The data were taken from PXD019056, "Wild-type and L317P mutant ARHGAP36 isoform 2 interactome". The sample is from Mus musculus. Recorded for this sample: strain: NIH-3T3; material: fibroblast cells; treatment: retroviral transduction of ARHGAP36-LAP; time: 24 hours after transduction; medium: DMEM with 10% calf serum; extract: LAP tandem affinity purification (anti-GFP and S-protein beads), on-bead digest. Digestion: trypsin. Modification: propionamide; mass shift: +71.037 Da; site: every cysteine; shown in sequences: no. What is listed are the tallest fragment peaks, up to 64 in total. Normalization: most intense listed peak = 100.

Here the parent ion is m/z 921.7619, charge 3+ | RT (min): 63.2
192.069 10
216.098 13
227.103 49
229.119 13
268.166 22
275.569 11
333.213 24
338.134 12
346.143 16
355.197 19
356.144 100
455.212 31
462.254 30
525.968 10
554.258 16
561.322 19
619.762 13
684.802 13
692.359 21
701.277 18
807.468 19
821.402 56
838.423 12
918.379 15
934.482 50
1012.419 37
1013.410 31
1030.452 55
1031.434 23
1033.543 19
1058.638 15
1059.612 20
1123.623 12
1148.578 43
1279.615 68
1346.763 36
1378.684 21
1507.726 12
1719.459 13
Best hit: EGEKQQDSQPEEVMDVLEMVESVK
Confidence in the match: 99%
Modified residues: none; Calculated mass: 2762.2626 Da; Matched intensity: 70%; Bond coverage: 11 of 23; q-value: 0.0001; Protein match: Pinin (Pnn, O35691); Protein positions: 373-396; Measured neutral mass: 2762.264 Da
Peak identities: SQ internal 216.098, PE internal 227.103, EV internal 229.119, y3 333.213, PEE-H2O internal 338.134, VMD internal 346.143, PEE internal 356.144, PEEV internal 455.212, y4 462.254, b5-H2O 554.258, y5 561.322, b11-H2O++ 619.762, y6 692.359, PEEVMD internal 701.277, y7 821.402, y8 934.482, b9-H2O 1012.419, b9-NH3 1013.410, y9 1033.543, y10 1148.578, y11 1279.615, y12 1378.684, y13 1507.726